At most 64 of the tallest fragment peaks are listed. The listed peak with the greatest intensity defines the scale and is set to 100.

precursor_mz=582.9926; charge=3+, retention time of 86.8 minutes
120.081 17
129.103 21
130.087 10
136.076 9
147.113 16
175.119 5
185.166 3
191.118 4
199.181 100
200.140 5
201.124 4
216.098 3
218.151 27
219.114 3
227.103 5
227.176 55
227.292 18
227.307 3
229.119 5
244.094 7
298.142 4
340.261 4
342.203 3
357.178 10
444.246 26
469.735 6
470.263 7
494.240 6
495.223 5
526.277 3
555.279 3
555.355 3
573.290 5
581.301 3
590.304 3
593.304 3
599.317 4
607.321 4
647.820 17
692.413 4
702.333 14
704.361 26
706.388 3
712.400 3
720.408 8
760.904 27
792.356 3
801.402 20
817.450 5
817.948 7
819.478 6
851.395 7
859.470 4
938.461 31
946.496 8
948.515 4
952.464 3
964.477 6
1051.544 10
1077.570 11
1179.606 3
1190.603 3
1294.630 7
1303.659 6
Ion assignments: 129.103 y1-H2O, 130.087 y1-NH3, 147.113 y1, 199.181 a2, 200.140 y2-H2O, 201.124 y2-NH3, 216.098 internal DQ-CO, 218.151 y2, 227.103 internal EP, 227.176 b2, 229.119 internal LD, 244.094 internal DQ, 298.142 internal PEA, 340.261 b3, 342.203 internal LLD, 357.178 internal LDQ, 444.246 y4, 469.735 y8^2, 470.263 internal LLDQ, 494.240 internal DQLH, 495.223 internal HVEE, 526.277 y9^2, 555.279 y5-H2O, 573.290 y5, 581.301 y10-H2O^2, 590.304 y10^2, 647.820 y11^2, 702.333 y6, 704.361 y12^2, 760.904 y13^2, 801.402 y7, 817.450 y14^2, 817.948 y14^2 M+1, 938.461 y8, 1051.544 y9, 1179.606 y10, 1294.630 y11
Call: LLLLDQLHVEEPEAK
Reliability: very strong, 99%
Also possible: none
Error: -0.2 ppm
Explained intensity: 77%
Bonds covered: 13 of 14
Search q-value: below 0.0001
Order not shown by the fragments: P12-E13

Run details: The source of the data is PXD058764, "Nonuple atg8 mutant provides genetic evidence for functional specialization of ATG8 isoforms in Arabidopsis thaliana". Species of origin: Arabidopsis thaliana. Conditions of this sample: strain: Col-0; material: seedlings, 7-day-old; extract: streptavidin pull-down of biotinylated proteins, on-bead trypsin digest. The proteins underwent trypsin digestion. How were the spectra acquired? On Orbitrap Exploris 480, using HCD.